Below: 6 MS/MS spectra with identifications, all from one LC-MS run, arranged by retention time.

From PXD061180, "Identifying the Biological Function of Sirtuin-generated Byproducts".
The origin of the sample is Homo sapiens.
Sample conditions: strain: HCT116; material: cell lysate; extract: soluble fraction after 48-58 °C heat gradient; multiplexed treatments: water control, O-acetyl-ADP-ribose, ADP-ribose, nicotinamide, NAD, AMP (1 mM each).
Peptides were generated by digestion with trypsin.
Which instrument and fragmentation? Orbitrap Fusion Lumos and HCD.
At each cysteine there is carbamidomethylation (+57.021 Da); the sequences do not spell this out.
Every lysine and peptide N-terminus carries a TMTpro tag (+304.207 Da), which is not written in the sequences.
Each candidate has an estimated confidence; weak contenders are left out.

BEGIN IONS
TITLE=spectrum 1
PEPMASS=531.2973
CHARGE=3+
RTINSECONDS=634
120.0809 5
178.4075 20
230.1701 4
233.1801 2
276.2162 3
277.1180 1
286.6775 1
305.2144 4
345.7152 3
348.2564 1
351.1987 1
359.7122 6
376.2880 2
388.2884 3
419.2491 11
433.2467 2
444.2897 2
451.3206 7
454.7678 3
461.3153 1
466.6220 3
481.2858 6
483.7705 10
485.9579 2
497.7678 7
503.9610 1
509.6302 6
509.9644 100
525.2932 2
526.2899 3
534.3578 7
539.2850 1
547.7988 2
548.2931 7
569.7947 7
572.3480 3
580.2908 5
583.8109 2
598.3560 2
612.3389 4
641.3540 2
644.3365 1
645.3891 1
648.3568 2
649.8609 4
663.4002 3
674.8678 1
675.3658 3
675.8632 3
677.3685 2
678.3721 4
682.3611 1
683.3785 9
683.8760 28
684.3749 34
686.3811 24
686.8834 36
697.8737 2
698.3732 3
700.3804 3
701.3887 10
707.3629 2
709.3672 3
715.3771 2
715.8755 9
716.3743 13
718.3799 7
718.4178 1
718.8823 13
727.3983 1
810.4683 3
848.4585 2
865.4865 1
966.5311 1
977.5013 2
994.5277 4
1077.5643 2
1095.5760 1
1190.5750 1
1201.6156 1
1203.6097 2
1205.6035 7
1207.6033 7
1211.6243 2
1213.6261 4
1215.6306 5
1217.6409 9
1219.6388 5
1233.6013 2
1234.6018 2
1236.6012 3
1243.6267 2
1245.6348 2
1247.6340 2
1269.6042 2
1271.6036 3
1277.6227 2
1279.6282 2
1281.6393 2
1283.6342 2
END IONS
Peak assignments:
y1+	451.3206
y2+	598.3560
y3+	727.3983
b1+	461.3153
b3+	718.4178
b3++	359.7122
b4+	865.4865
b4++	433.2467
b5+	994.5277
b5++	497.7678
y2-CH4SO+	534.3578
y3-CH4SO+	663.4002
y4-CH4SO+	810.4683
b2-NH3+	572.3480
b2-NH3++	286.6775
b3-NH3+	701.3887
b3-NH3++	351.1987
b4-NH3+	848.4585
b5-NH3+	977.5013
b6-CH4SO+	1077.5643
a5+	966.5311
prec-CH4SO+++	509.9644
prec-H2O+++	525.2932
immonium F	120.0809
intact tag	305.2144
Top hit: RQEFEM[+15.9949]K
Confidence: probable, 90%

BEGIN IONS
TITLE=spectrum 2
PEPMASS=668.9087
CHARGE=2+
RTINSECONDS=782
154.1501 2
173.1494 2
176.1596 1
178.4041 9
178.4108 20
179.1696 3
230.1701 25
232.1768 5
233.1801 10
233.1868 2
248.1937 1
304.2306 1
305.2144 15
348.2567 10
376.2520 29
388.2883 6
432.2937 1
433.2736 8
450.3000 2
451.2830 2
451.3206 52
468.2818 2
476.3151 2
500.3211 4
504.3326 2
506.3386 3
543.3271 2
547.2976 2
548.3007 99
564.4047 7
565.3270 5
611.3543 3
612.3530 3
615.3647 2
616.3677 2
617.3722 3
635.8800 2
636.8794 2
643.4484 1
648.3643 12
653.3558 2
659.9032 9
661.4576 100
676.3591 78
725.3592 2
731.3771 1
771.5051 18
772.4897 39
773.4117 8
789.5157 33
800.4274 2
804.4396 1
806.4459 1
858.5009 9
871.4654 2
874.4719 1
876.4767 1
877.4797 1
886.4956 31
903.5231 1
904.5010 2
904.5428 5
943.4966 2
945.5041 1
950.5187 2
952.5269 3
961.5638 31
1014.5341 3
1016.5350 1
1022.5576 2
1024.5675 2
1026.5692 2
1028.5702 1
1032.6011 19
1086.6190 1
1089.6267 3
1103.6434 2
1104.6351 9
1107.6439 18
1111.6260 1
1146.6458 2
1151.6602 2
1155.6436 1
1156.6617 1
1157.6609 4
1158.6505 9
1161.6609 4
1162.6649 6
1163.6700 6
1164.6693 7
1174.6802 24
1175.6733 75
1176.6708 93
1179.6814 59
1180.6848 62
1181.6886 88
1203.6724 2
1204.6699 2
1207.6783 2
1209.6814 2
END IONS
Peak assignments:
y1+	451.3206
y2+	564.4047
y3+	661.4576
y4+	789.5157
y5+	904.5428
y6+	961.5638
b1+	376.2520
b2+	433.2736
b3+	548.3007
b4+	676.3591
b5+	773.4117
b6+	886.4956
y3-H2O+	643.4484
y4-H2O+	771.5051
y4-NH3+	772.4897
a1+	348.2567
a4+	648.3643
a6+	858.5009
prec-H2O++	659.9032
intact tag	305.2144
Top hit: AGDQPLK
Confidence: secure, 99%

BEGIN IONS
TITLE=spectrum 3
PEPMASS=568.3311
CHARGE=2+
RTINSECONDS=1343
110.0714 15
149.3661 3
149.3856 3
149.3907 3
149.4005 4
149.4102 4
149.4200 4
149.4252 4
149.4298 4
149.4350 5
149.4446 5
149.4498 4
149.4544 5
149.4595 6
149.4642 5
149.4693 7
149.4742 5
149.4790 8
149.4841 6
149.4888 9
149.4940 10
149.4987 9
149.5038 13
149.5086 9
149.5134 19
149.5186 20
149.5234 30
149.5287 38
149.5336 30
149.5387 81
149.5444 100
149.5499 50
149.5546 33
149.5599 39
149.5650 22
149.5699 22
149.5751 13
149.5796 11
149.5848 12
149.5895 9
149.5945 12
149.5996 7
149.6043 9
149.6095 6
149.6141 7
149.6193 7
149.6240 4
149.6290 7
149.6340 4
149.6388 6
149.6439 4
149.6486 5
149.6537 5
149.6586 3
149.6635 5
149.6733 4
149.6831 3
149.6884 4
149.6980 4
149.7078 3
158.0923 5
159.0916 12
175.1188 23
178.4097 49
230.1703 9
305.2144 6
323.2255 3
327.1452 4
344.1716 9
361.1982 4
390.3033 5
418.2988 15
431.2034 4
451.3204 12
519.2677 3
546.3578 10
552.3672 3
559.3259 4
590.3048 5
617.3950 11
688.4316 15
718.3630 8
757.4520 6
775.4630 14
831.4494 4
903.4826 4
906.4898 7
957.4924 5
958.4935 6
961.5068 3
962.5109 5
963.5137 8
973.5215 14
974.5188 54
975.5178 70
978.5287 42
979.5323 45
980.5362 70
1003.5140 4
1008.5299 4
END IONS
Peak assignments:
y1+	175.1188
y2+	361.1982
y4+	519.2677
y5+	590.3048
y6+	718.3630
b1+	418.2988
b2+	546.3578
b3+	617.3950
b4+	688.4316
b5+	775.4630
y1-NH3+	158.0923
y2-NH3+	344.1716
y3-NH3+	431.2034
b5-H2O+	757.4520
a1+	390.3033
prec-H2O++	559.3259
immonium W	159.0916
intact tag	305.2144
Top hit: LQAASWR
Confidence: probable, 90%

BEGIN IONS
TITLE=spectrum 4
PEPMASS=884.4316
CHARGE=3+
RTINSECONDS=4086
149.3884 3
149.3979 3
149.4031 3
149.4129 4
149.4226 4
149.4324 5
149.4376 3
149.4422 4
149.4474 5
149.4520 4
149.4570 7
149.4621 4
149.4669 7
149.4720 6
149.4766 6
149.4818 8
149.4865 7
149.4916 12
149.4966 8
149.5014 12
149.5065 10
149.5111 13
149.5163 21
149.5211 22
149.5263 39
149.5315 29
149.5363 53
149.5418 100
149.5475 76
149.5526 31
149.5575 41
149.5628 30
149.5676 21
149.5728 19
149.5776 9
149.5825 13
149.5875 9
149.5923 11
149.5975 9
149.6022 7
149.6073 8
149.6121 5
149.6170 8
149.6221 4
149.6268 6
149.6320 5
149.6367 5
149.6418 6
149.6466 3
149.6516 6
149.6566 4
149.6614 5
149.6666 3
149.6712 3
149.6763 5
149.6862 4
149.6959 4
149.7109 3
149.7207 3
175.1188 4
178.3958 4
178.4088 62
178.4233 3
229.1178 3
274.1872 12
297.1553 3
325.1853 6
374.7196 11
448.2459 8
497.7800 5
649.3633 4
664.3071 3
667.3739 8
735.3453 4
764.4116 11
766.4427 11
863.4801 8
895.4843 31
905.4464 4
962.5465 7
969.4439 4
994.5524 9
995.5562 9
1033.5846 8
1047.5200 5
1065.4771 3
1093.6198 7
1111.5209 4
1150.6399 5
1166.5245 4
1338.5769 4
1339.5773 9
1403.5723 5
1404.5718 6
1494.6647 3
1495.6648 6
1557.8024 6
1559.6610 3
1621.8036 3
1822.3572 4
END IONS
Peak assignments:
y1+	175.1188
y2+	274.1872
y5+	664.3071
y6+	735.3453
y8+	969.4439
b3+	667.3739
b4+	766.4427
b5+	895.4843
b6+	994.5524
b7+	1093.6198
b8+	1150.6399
y8-CH4SO+	905.4464
y9-CH4SO+	1065.4771
y10-CH4SO+	1166.5245
y12-CH4SO+	1338.5769
y14-CH4SO+	1494.6647
b3-H2O+	649.3633
b6+ isotope	995.5562
y14-CH4SO+ isotope	1495.6648
Top hit: NFTVEVVGVGDTCSFAQM[+15.9949]DVR
Confidence: probable, 90%

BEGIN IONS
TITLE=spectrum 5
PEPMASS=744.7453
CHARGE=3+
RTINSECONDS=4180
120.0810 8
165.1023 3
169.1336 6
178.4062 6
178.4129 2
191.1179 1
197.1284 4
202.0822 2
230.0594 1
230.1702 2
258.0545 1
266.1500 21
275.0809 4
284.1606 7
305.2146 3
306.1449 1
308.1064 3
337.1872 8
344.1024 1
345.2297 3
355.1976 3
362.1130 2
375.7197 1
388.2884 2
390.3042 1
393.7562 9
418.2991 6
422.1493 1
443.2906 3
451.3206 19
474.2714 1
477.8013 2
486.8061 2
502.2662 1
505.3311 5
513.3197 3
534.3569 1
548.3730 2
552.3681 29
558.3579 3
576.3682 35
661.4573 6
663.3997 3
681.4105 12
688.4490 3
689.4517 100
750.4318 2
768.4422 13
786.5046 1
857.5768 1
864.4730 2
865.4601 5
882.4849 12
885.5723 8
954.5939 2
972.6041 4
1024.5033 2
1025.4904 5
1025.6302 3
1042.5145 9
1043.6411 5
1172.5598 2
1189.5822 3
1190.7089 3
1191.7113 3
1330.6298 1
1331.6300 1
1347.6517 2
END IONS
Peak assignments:
y1+	451.3206
y2+	552.3681
y3+	681.4105
y4+	768.4422
y5+	882.4849
y6+	1042.5145
y7+	1189.5822
y9+	1347.6517
b1+	418.2991
b2+	505.3311
b3+	576.3682
b4+	689.4517
b5+	786.5046
b6+	885.5723
b7+	972.6041
b8+	1043.6411
b9+	1190.7089
y2-H2O+	534.3569
y3-H2O+	663.3997
y4-H2O+	750.4318
y4-H2O++	375.7197
y5-H2O+	864.4730
y5-NH3+	865.4601
y6-H2O+	1024.5033
y6-NH3+	1025.4904
y7-NH3+	1172.5598
y9-NH3+	1330.6298
b3-H2O+	558.3579
b7-H2O+	954.5939
b8-H2O+	1025.6302
a1+	390.3042
a3+	548.3730
a4+	661.4573
a6+	857.5768
internal PV-CO	169.1336
internal PV	197.1284
internal NS	202.0822
internal PVS-H2O	266.1500
internal CN	275.0809
internal PVS	284.1606
internal SAF	306.1449
internal FC	308.1064
internal CNS-H2O	344.1024
internal PVSA	355.1976
internal CNS	362.1130
internal FCN	422.1493
internal PVSAF	502.2662
immonium F	120.0810
intact tag	305.2146
b9+ isotope	1191.7113
y9-NH3+ isotope	1331.6300
Top hit: LSAIPVSAFCNSETK
Confidence: secure, 99%

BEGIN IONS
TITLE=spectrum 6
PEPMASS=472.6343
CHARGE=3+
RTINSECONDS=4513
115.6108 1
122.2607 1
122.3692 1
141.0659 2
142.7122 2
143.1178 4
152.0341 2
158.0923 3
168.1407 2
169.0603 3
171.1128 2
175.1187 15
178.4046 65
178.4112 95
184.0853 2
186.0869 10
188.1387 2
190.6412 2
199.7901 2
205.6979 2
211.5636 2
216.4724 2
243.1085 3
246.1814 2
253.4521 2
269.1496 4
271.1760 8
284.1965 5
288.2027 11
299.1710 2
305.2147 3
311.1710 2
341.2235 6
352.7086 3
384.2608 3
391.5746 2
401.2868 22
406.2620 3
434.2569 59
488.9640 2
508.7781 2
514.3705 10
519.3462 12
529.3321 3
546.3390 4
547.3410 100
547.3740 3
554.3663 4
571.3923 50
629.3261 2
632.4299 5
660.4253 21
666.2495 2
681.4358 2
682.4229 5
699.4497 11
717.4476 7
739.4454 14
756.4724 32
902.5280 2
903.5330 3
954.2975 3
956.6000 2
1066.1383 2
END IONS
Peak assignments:
y1+	175.1187
y2+	288.2027
y3+	401.2868
y4+	514.3705
y5+	571.3923
y6+	699.4497
y7+	756.4724
b1+	434.2569
b2+	547.3410
b3+	660.4253
b4+	717.4476
b6+	902.5280
y1-NH3+	158.0923
y2-NH3+	271.1760
y3-NH3+	384.2608
y5-NH3+	554.3663
y6-NH3+	682.4229
y7-NH3+	739.4454
b2-H2O+	529.3321
a1+	406.2620
a2+	519.3462
a3+	632.4299
internal LG-CO	143.1178
internal LG	171.1128
internal GQ	186.0869
internal GQG	243.1085
internal LLG	284.1965
internal LGQ	299.1710
intact tag	305.2147
b6+ isotope	903.5330
Top hit: ELLGQGLLLR
Confidence: secure, 99%